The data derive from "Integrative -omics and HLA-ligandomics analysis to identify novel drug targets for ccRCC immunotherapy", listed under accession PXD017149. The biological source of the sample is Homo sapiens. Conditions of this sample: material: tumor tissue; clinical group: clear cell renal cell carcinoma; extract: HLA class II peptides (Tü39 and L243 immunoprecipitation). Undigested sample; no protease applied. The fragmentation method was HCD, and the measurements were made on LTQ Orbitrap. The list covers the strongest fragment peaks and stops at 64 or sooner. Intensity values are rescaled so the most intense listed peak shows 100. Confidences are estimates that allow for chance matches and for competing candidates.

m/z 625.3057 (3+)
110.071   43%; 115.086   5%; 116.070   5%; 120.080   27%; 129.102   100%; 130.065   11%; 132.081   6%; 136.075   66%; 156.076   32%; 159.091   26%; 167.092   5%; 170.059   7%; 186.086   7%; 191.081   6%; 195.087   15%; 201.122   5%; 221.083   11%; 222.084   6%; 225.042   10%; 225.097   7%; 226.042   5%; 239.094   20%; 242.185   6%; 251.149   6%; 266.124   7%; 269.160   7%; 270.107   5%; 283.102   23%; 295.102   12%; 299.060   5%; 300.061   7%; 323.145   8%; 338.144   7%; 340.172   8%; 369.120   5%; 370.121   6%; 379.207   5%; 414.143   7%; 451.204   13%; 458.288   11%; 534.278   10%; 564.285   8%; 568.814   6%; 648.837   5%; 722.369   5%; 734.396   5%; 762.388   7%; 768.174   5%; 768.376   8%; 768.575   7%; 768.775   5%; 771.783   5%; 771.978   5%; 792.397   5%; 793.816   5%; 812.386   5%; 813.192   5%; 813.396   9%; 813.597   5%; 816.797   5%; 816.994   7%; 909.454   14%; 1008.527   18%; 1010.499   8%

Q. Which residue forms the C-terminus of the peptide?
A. That is histidine (H).

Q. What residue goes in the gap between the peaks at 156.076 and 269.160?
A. Subtraction gives 113.084, which matches the residue mass of leucine or isoleucine (L/I) (113.084).

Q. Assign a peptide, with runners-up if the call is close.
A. QGNMFGTKFETVHQIH (prob. 99%)

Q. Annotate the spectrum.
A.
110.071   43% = H immonium; 115.086   5% = n/a; 116.070   5% = n/a; 120.080   27% = F immonium; 129.102   100% = n/a; 130.065   11% = n/a; 132.081   6% = n/a; 136.075   66% = n/a; 156.076   32% = y1+; 159.091   26% = n/a; 167.092   5% = n/a; 170.059   7% = n/a; 186.086   7% = b2+; 191.081   6% = n/a; 195.087   15% = n/a; 201.122   5% = n/a; 221.083   11% = n/a; 222.084   6% = n/a; 225.042   10% = n/a; 225.097   7% = n/a; 226.042   5% = n/a; 239.094   20% = n/a; 242.185   6% = n/a; 251.149   6% = y2-H2O+; 266.124   7% = n/a; 269.160   7% = y2+; 270.107   5% = n/a; 283.102   23% = b3-NH3+; 295.102   12% = n/a; 299.060   5% = n/a; 300.061   7% = n/a; 323.145   8% = n/a; 338.144   7% = n/a; 340.172   8% = n/a; 369.120   5% = n/a; 370.121   6% = n/a; 379.207   5% = y3-H2O+; 414.143   7% = b4-NH3+; 451.204   13% = n/a; 458.288   11% = n/a; 534.278   10% = y4+; 564.285   8% = n/a; 568.814   6% = n/a; 648.837   5% = y11++; 722.369   5% = y12++; 734.396   5% = y6+; 762.388   7% = n/a; 768.174   5% = n/a; 768.376   8% = n/a; 768.575   7% = n/a; 768.775   5% = n/a; 771.783   5% = n/a; 771.978   5% = n/a; 792.397   5% = n/a; 793.816   5% = n/a; 812.386   5% = n/a; 813.192   5% = n/a; 813.396   9% = n/a; 813.597   5% = n/a; 816.797   5% = n/a; 816.994   7% = n/a; 909.454   14% = n/a; 1008.527   18% = n/a; 1010.499   8% = y8+

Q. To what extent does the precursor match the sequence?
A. A theoretical m/z of 625.3053 puts the error at +0.6 ppm.

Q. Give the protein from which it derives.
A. 55 kDa erythrocyte membrane protein (MPP1, Q00013), residues 355 to 370.